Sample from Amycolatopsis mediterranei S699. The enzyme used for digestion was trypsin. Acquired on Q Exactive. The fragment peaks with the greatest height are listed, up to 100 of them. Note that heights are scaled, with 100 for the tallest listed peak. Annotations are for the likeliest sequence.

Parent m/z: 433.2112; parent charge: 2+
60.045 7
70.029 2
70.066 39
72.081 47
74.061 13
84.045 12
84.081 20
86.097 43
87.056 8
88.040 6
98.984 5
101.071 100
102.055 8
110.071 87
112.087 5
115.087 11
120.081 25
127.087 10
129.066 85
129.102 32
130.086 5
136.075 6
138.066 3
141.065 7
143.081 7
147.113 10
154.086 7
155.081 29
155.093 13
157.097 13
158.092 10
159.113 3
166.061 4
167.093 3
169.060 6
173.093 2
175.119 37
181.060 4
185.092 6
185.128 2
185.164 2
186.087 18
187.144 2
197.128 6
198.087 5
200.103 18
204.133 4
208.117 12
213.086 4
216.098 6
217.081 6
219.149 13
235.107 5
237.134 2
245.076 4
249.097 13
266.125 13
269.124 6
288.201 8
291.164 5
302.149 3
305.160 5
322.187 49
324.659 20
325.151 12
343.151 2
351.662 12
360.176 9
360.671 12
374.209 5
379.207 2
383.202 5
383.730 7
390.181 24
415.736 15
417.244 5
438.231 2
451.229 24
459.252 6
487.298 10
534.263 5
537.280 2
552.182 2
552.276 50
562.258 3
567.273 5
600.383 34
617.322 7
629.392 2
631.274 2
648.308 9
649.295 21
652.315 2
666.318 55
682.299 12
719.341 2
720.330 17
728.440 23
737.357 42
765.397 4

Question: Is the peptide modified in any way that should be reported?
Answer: Modifications to report: none.

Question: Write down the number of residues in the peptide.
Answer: Peptide length = 8 residues.

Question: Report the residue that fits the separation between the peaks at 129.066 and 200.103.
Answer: It works out to 71.037, which fits alanine (A) (residue mass 71.037).

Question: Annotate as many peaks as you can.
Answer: y1 +R 175.119, y2 +F 322.187, y3 +E 451.229, y4 +T 552.276, y5 +N 666.318, y6 +A 737.357, b2 +GA 129.066, b3 +A 200.103, y1-NH3 158.092, y2-NH3 305.160, y4-H2O 534.263, y5-H2O 648.308, y5-NH3 649.295, y5-H2O²⁺ 324.659, y5-NH3²⁺ 325.151, y6-H2O 719.341, y6-NH3 720.330, y6-H2O²⁺ 360.176, y6-NH3²⁺ 360.671, a2 101.071, internal AA-CO 115.087, internal AA 143.081, internal AN 186.087, internal NT-H2O 198.087, internal NT 216.098, imm(T) 74.061, imm(E-H2O) 84.045, imm(N) 87.056, imm(E) 102.055, imm(R-NH3) 112.087, imm(F) 120.081

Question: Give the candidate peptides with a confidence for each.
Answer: GAANTEFR [0.99]
Looks chimeric with: SPDEFSGK, charge 2, m/z 433.70; its peaks: y1 147.113, b2 185.092, y2 204.133, y3 291.164, y4 438.231, y5 567.273, y6 682.299